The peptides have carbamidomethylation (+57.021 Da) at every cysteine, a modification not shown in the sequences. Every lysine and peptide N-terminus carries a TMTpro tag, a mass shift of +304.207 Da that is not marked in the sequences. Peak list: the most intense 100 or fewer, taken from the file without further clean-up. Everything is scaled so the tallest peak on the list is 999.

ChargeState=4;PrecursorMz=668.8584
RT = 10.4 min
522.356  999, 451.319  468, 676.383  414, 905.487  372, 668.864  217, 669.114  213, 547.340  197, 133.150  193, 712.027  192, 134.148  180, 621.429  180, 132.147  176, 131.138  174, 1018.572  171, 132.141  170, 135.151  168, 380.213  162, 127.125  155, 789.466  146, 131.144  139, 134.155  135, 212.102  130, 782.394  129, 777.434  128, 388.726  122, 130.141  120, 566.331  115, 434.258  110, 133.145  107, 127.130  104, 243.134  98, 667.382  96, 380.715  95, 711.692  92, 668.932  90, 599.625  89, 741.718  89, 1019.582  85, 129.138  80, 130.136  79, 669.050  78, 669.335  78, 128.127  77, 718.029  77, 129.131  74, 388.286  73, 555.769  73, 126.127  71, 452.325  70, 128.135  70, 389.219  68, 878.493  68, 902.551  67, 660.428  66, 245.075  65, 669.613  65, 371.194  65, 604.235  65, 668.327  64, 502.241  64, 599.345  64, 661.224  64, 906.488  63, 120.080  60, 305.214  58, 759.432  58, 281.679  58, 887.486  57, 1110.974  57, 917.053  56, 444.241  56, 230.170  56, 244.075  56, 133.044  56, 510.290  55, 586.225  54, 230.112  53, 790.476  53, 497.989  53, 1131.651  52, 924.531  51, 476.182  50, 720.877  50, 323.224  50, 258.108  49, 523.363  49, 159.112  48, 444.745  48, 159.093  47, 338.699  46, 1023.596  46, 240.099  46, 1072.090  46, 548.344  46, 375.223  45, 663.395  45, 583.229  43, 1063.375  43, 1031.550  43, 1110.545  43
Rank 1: ELETQLLEQCTVDTSVAK - confident
PTMs: only the fixed ones
Molecular formula: C102[13C]14H196N24[15N]4O40S
Error: -7.1 ppm
Intensity explained: 64%
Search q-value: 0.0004
Protein match: Actin-related protein 10 (ACTR10, Q9NZ32)
Residues: 174-191
Protein's organism: Homo sapiens
Observed mass: 2671.404 Da
Marked peaks: 126.127 reporter ion, 127.125 reporter ion, 127.130 reporter ion, 128.127 reporter ion, 128.135 reporter ion, 129.131 reporter ion, 129.138 reporter ion, 130.136 reporter ion, 130.141 reporter ion, 131.138 reporter ion, 131.144 reporter ion, 132.141 reporter ion, 132.147 reporter ion, 133.044 imm(C(cam)), 133.145 reporter ion, 133.150 reporter ion, 134.148 reporter ion, 134.155 reporter ion, 135.151 reporter ion, 212.102 internal TQ-H2O, 230.112 internal TQ, 240.099 internal EQ-H2O, 243.134 internal LE, 258.108 internal EQ, 305.214 whole tag, 371.194 internal LEQ, 434.258 b1, 451.319 y1, 452.325 y1 13C, 476.182 internal CTVD, 522.356 y2, 523.363 y2 13C, 547.340 b2, 548.344 b2 13C, 621.429 y3, 668.864 prec(4+), 669.114 prec(4+) 13C, 676.383 b3, 777.434 b4, 887.486 b5-H2O, 905.487 b5, 906.488 b5 13C, 924.531 y6, 1018.572 b6, 1019.582 b6 13C, 1023.596 y7, 1131.651 b7

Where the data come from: This one is from Homo sapiens. Sample details: run type: fraction series; material: spinal cord tissue; extract: high-pH reversed-phase peptide fraction; fraction: 62. The digest was prepared with trypsin. Instrument used: Orbitrap Astral. Fragmentation used: HCD.